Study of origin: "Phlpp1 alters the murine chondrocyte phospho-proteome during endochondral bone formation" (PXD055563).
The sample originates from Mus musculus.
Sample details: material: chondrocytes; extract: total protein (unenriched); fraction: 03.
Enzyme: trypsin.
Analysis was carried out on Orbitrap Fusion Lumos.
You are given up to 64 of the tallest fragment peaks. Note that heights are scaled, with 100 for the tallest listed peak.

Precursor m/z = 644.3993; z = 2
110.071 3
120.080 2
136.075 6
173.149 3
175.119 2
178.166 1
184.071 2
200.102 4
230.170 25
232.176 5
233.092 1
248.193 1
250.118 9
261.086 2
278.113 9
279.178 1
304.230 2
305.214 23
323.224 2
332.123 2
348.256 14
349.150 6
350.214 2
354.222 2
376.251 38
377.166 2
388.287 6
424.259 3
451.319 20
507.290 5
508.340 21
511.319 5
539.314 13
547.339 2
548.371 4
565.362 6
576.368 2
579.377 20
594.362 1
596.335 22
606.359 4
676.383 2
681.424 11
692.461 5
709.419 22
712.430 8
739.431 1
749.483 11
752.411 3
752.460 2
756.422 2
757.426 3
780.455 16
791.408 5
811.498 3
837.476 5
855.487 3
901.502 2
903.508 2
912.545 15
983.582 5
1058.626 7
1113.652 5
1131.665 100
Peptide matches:
1. (tmtpro)-AYGLAGK(tmtpro)	almost certain
Mods: a TMTpro tag on the N-terminus and a TMTpro tag on K7
Calculated mass: 1286.7844 Da
Precursor mass error: -0.2 ppm
Bonds covered: 6 of 6
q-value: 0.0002
Protein: Sodium-coupled neutral amino acid symporter 2 (Slc38a2, Q8CFE6)
Protein positions: 141-147
Taxon: Mus musculus
Assignments:
451.319	y1
508.340	y2
579.377	y3
692.461	y4
749.483	y5
912.545	y6
376.251	b1
539.314	b2
596.335	b3
709.419	b4
780.455	b5
837.476	b6
348.256	a1
511.319	a2
681.424	a4
752.460	a5
136.075	immonium Y
305.214	tag ion